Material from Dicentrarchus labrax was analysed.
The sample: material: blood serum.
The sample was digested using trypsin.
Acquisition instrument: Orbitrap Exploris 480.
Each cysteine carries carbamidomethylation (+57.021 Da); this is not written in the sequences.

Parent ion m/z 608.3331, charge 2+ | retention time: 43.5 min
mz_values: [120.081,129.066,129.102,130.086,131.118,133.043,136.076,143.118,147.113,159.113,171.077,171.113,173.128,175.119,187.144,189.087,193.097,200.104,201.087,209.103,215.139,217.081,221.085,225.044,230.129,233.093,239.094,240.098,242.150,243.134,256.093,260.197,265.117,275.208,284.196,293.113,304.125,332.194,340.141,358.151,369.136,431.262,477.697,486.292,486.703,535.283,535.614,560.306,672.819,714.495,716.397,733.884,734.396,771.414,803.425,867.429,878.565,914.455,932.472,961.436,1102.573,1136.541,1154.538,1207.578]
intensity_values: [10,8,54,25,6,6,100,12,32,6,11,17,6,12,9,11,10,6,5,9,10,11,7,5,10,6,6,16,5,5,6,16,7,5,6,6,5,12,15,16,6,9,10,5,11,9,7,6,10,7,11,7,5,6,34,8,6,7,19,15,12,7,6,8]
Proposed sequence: LGLESGVEVGQK (0.99)
Theoretical neutral mass: 1214.6507 Da
Precursor error: +0.8 ppm
Backbone bonds with an ion: 9 of 11
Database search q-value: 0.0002
From protein: Complement component c3b, tandem duplicate 1 (LOC127354096, A0A8C4GSL5)
Protein positions: 1687-1698
Precursor neutral mass: 1214.652 Da
Order not fixed by the main ion series: G6-V7, G10-Q11
Labelled peaks:
y1-H2O+	129.102
y8+	803.425
y1+	147.113
y1-NH3+	130.086
y9+	932.472
b2+	171.113
y3+	332.194
y11+	1102.573
a2+	143.118
y7+	716.397
y4+	431.262
y9-H2O+	914.455
b3+	284.196
y5+	560.306